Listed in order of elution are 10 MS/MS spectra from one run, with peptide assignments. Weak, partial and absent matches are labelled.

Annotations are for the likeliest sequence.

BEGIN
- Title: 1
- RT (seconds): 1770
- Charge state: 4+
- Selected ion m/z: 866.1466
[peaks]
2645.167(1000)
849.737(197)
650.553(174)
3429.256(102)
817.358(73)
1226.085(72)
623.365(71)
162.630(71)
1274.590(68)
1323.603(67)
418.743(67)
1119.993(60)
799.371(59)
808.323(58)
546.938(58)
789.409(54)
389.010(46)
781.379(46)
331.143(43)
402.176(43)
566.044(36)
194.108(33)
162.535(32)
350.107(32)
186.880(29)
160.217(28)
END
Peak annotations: y5 = 623.365, y23^2 = 1274.590, y24 +P = 2645.167, b3 +AMQ = 331.143, b4 +A = 402.176, b9-H2O = 799.371
Peptide: AMQASGATVPPVSGQQS[Phospho]NSQSPHSAEHSPHTLR, 0.15; AMQASGATVPPVS[Phospho]GQQSNSQSPHSAEHSPHTLR, 0.15; AMQASGAT[Phospho]VPPVSGQQSNSQSPHSAEHSPHTLR, 0.10; AMQAS[Phospho]GATVPPVSGQQSNSQSPHSAEHSPHTLR, 0.10

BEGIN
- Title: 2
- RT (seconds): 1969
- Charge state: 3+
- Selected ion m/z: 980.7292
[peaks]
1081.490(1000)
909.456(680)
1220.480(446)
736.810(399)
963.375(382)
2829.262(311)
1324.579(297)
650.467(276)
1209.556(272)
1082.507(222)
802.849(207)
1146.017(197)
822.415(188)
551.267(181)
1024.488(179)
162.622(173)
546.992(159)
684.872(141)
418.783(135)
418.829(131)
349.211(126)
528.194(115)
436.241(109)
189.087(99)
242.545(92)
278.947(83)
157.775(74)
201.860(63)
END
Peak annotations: y3 +TTK = 349.211, y4 +S = 436.241, y5 +D = 551.267, y8 +GTL = 822.415, y9 +S = 909.456, y10 +D = 1024.488, y11 +G = 1081.490, y13 +GA = 1209.556, y14 +D = 1324.579, b2 +ST = 189.087, b9 = 963.375, b12 +GAE = 1220.480
Peptide: STDESKDAEGAEGTS[Phospho]ADGAGDSGTLDSTTK, 0.55; STDESKDAEGAEGT[Phospho]SADGAGDSGTLDSTTK, 0.30

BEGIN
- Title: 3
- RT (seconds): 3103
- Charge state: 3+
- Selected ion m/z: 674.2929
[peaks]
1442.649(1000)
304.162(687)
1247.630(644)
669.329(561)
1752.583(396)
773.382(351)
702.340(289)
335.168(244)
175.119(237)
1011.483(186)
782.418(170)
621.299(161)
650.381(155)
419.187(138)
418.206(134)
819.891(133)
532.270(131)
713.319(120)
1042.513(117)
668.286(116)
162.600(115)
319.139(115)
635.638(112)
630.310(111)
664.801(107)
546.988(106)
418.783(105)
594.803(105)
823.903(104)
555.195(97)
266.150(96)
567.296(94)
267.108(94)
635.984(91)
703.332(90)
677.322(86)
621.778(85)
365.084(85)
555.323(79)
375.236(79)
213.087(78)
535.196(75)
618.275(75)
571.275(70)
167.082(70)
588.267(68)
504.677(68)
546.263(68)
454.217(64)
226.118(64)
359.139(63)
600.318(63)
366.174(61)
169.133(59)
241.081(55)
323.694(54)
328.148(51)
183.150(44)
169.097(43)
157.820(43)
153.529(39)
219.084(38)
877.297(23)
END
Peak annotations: y1 +R = 175.119, y2 +E = 304.162, y3 +D = 419.187, y4 +I = 532.270, y5 +H = 669.329, y5^2 = 335.168, y6 +I = 782.418, y8 +ND = 1011.483, y10^2 +TE = 621.299, y11^2 +S = 664.801, y12 +N = 1442.649, y14^2 +PV = 819.891, y12-NH3^2 = 713.319, b3-H2O = 365.084, prec-H2O^3 = 668.286, int. DIH = 366.174
Peptide: QSS[Phospho]PVNSTENDIHIDER, 0.75; QS[Phospho]SPVNSTENDIHIDER, 0.25

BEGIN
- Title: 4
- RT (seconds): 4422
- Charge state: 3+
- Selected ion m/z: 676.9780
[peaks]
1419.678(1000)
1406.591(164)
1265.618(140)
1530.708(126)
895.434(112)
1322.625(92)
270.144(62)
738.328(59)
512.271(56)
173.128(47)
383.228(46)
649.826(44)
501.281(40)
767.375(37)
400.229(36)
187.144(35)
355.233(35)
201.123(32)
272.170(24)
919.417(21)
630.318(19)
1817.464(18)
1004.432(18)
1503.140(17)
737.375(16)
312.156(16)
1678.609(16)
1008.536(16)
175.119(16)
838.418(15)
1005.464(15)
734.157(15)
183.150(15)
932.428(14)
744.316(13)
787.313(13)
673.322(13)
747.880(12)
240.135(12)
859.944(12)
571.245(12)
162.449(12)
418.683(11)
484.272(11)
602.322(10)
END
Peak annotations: y1 +R = 175.119, y3 +PQ = 400.229, y4 +T = 501.281, y5 +E = 630.318, y6 +H = 767.375, y7 +A = 838.418, y8 +G = 895.434, y9 +L = 1008.536, y11 +PC[Carbamidomethyl] = 1265.618, y12 +G = 1322.625, y13 +P = 1419.678, b2 +SL = 201.123, y14-H2O = 1530.708, b3-H3PO4 = 270.144, b4-H3PO4 = 383.228, b5-H3PO4 = 512.271, a2 = 173.128
Peptide: SLS[Phospho]LEPGPC[Carbamidomethyl]LGAHETPQR, 0.95; S[Phospho]LSLEPGPC[Carbamidomethyl]LGAHETPQR, 0.05
Error: -0.7 ppm

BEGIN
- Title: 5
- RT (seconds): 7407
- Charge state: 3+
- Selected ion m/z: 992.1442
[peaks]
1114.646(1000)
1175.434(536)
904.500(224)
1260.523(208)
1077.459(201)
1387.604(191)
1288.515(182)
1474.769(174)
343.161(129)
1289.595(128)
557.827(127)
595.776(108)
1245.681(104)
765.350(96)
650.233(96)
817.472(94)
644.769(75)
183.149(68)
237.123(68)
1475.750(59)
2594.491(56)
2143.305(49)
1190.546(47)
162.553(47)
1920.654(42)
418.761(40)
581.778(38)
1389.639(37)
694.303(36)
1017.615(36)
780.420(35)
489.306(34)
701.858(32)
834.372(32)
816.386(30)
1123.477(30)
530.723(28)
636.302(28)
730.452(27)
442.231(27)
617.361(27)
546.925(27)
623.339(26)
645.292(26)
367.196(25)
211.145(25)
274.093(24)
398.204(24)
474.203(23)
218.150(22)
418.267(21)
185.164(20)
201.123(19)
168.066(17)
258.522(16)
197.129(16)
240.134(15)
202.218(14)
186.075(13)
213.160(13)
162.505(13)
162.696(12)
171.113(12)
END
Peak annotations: y2 +AK = 218.150, y4 +TV = 418.267, y5 +A = 489.306, y6 +Q = 617.361, y7 +I = 730.452, y8 +S = 817.472, y9 +S = 904.500, y11 +PI = 1114.646, y11^2 = 557.827, y12 +M = 1245.681, y12^2 = 623.339, y15 +GGD = 1474.769, b5 = 636.302, b6 +E = 765.350, b9 +S[Phospho]QD = 1175.434, b10 +I = 1288.515, b10^2 = 644.769, b11 +V = 1387.604, b11^2 = 694.303, y2-NH3 = 201.123, b7-H3PO4 = 834.372, b9-H3PO4 = 1077.459, b10-H3PO4 = 1190.546, b10-H3PO4^2 = 595.776, b11-H3PO4 = 1289.595, b12-H3PO4^2 = 701.858, b15-H3PO4^2 = 816.386, a2 = 237.123, a10 = 1260.523, int. LG = 171.113, int. PI-CO = 183.149, int. IV-CO = 185.164, int. PI = 211.145, int. IV = 213.160, int. LGGD = 343.161
Peptide: TYSRQES[Phospho]QDIVLGGDMPISSIQATVAK, 0.98
Error: -1.6 ppm

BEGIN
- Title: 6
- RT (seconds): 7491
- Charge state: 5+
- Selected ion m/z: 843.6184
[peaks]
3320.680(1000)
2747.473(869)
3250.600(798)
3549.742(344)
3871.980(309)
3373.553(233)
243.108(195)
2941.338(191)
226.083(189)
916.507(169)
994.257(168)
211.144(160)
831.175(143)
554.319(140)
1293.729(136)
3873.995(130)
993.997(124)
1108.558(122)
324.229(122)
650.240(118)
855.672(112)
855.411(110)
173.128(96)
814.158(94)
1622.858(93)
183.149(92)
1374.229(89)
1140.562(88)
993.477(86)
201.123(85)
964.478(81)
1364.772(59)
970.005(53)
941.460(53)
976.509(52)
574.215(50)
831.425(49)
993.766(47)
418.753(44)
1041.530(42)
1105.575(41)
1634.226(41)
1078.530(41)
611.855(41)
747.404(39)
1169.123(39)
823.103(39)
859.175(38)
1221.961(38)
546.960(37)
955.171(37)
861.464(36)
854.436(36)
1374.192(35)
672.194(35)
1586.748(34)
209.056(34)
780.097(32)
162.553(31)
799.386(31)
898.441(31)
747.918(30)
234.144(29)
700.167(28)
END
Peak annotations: y11^2 = 611.855, y12 +A = 1293.729, y13 +A = 1364.772, y14^2 +E = 747.404, y15 +E = 1622.858, y16^2 +V = 861.464, y18^2 +TE = 976.509, y21^2 +KKE = 1169.123, y25 = 2747.473, y25^2 = 1374.229, b2 +NQ = 243.108, y30-H3PO4 = 3320.680, y35-H3PO4 = 3873.995, b2-NH3 = 226.083, int. PLI = 324.229, int. PLITE = 554.319
Peptide: NQPLITEPS[Phospho]YEDPALEKKETEVEEAAAIIAQRPSNPR, 0.85
Error: -0.6 ppm

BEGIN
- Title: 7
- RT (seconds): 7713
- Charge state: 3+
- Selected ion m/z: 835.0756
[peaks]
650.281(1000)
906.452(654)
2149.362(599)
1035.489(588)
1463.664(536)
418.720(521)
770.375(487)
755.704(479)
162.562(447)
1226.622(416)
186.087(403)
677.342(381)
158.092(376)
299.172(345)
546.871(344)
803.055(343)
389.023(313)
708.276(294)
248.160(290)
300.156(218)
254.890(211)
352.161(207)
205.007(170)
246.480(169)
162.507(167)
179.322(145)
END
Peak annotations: y2 +TK = 248.160, y6 = 677.342, y8 +TQ = 906.452, y9 +E = 1035.489, y13 = 1463.664, b2 +NA = 186.087, b3 +I = 299.172, b12 = 1226.622, a2 = 158.092, int. AID = 300.156
Peptide: NAIDSLNAQLGELEETQNTDVTK, 0.90
Error: -1.4 ppm

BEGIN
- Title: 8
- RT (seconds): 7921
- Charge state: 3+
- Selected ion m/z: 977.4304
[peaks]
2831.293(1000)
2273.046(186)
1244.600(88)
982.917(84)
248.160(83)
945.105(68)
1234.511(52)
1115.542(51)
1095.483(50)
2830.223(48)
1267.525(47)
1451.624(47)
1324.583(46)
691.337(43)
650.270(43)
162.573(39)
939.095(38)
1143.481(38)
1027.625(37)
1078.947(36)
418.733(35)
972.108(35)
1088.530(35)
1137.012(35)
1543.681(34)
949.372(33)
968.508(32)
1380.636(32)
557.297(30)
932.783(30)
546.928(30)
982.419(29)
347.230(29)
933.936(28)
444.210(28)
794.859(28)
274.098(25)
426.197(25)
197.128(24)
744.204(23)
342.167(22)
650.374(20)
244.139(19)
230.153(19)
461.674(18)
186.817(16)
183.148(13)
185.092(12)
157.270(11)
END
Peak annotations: y2 +TK = 248.160, y3 +V = 347.230, y8 = 968.508, y9 +F = 1115.542, y10 +E = 1244.600, y11^2 +H = 691.337, b2 +RS = 244.139, b7 = 949.372, y2-H2O = 230.153, b9-H3PO4 = 1095.483, b11-H3PO4 = 1267.525, b13-H3PO4 = 1451.624, b14-H3PO4^2 = 794.859, b18-H3PO4^2 = 1078.947, b19-H3PO4^2 = 1143.481
Peptide: RSS[Phospho]LYFDEDGDLAHEFYEETVVTK, 0.90; RS[Phospho]SLYFDEDGDLAHEFYEETVVTK, 0.10
Error: -0.0 ppm

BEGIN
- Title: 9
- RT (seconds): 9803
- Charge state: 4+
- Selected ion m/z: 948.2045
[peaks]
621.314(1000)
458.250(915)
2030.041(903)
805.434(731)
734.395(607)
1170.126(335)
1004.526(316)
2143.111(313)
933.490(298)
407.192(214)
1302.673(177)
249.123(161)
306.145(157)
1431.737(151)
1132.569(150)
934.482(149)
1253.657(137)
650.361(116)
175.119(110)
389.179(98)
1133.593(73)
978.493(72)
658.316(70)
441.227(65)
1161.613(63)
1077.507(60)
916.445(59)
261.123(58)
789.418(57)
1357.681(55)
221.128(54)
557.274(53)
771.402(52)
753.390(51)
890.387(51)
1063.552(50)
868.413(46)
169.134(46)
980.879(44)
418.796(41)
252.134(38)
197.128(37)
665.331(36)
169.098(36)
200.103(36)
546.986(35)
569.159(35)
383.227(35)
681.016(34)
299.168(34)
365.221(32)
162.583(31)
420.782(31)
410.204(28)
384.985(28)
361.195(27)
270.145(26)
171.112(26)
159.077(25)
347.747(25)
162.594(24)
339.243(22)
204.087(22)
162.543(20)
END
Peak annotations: y1 +R = 175.119, y2 +W = 361.195, y3 +P = 458.250, y4 +Y = 621.314, y5 +L = 734.395, y6 +A = 805.434, y7 +Q = 933.490, y8 +A = 1004.526, y12 = 1431.737, y18 = 2030.041, y19 +L = 2143.111, y21^2 +PV = 1170.126, b2 +SA = 159.077, b3 +F = 306.145, b4 +T = 407.192, b8 = 789.418, y3-NH3 = 441.227, y17-NH3^2 = 978.493, y19-NH3^2 = 1063.552, y21-NH3^2 = 1161.613, b4-H2O = 389.179, b6-H2O = 557.274, b7-H2O = 658.316, b8-H2O = 771.402, int. PA = 169.098, int. PV-CO = 169.134, int. LG = 171.112, int. PV = 197.128, int. QA = 200.103, int. FT-CO = 221.128, int. FT = 249.123, int. TPA-H2O = 252.134, int. YP = 261.123, int. TPA = 270.145, int. LGQ = 299.168, int. PATL = 383.227
Peptide: SAFTPATLSGSS[Phospho]PS[Phospho]PVLGQGEKVEGLQAQALYPWR, 0.50; SAFTPATLSGS[Phospho]S[Phospho]PSPVLGQGEKVEGLQAQALYPWR, 0.15; SAFTPATLSGS[Phospho]SPS[Phospho]PVLGQGEKVEGLQAQALYPWR, 0.15; SAFTPATLS[Phospho]GSS[Phospho]PSPVLGQGEKVEGLQAQALYPWR, 0.05

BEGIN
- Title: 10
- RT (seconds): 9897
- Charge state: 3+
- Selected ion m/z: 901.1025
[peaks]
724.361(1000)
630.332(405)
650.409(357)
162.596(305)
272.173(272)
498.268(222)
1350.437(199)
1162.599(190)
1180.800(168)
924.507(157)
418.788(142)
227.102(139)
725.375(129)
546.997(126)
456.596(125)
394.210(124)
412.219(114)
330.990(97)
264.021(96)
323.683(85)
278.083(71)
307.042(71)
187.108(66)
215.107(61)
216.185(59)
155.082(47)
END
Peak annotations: y2 +PR = 272.173, y4 +PE = 498.268, y6 +PE = 724.361, y10 = 1162.599, y11^2 +P = 630.332, b2 +SV = 187.108, b5-H2O = 412.219, int. PE = 227.102
Peptide: SVATAPMT[Phospho]PIVLT[Phospho]PPEVIPEPEPR, 0.50; SVAT[Phospho]APMTPIVLT[Phospho]PPEVIPEPEPR, 0.20; SVAT[Phospho]APMT[Phospho]PIVLTPPEVIPEPEPR, 0.15

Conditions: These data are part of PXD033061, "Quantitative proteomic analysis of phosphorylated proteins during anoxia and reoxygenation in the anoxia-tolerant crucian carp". The sample was taken from Carassius carassius. Brain tissue lysed, acetone-precipitated, reduced, alkylated and trypsin-digested; phosphopeptides enriched on TiO2; nano-LC C18 50 cm, 180 min gradient; Q Exactive data-dependent top-10 HCD, label-free quantitation. Digestion: trypsin. The mass spectrometer was Q Exactive.